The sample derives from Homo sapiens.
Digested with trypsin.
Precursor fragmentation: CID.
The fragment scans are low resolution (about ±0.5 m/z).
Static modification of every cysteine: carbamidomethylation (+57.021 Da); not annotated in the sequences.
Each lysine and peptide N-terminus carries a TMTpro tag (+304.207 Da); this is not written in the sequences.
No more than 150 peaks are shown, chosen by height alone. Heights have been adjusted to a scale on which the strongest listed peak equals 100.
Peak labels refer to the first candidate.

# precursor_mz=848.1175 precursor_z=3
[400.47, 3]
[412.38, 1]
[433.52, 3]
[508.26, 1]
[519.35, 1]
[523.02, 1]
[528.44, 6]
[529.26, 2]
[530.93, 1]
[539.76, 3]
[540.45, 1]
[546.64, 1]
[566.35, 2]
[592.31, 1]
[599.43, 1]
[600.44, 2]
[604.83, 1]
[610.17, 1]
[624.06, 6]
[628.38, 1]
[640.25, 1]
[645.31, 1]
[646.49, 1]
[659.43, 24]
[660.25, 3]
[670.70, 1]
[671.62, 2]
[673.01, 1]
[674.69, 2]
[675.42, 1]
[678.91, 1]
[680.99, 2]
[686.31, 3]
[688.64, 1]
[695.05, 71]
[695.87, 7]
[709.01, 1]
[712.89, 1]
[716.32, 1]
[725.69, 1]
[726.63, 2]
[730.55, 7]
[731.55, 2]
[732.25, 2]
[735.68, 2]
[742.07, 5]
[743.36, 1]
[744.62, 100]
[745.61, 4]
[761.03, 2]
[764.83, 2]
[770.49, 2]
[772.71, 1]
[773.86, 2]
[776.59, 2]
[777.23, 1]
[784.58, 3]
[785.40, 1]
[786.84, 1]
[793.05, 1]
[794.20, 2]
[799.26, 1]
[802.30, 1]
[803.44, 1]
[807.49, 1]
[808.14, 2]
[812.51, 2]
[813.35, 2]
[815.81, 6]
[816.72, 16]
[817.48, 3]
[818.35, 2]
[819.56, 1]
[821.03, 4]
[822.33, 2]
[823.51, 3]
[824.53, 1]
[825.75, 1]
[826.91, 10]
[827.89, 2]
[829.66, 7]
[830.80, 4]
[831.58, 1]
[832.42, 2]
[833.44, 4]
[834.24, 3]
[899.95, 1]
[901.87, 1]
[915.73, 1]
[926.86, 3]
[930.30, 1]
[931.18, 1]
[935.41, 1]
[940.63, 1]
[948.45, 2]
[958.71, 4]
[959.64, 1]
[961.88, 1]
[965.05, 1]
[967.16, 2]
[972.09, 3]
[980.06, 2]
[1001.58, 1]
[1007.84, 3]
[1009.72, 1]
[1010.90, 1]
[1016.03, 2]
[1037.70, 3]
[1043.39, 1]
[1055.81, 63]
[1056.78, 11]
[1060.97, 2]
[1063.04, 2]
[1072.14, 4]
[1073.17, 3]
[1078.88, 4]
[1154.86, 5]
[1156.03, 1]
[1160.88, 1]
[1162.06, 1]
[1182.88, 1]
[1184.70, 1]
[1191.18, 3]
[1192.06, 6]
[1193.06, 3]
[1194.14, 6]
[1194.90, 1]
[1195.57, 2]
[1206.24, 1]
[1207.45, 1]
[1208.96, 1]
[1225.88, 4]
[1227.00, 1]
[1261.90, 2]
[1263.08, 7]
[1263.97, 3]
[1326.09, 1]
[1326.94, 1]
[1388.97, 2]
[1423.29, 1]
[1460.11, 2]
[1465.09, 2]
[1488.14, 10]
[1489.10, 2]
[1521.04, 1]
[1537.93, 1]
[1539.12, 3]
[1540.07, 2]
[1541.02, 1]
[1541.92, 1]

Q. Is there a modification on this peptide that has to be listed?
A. No reportable modification.

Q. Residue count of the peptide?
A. Length: 23 residues.

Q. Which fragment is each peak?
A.
400.47 → y4
829.66 → y9
958.71 → y10 +E
1055.81 → y11 +P
528.44 → y11 2+
1154.86 → y12 +V
1225.88 → y13 +A
832.42 → y18 2+
1078.88 → b7
624.06 → b9 2+ +PA
659.43 → b10 2+ +A
695.05 → b11 2+ +A
1488.14 → b12 +V
744.62 → b12 2+
1007.84 → b18 2+
1037.70 → y11-H2O
433.52 → a1
830.80 → y9 iso1
959.64 → y10 iso1
1056.78 → y11 iso1
1156.03 → y12 iso1
1227.00 → y13 iso1
1489.10 → b12 iso1

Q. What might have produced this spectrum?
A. RFSQGPTPAAAVPEGTAAEGAPR - 0.99

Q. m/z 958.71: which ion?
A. That's y10 at m/z 958.71, in other words the last 10 residues (EGTAAEGAPR), charge 1+.

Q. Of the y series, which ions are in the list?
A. y4, y9, y10, y11, y12, y13 and y18.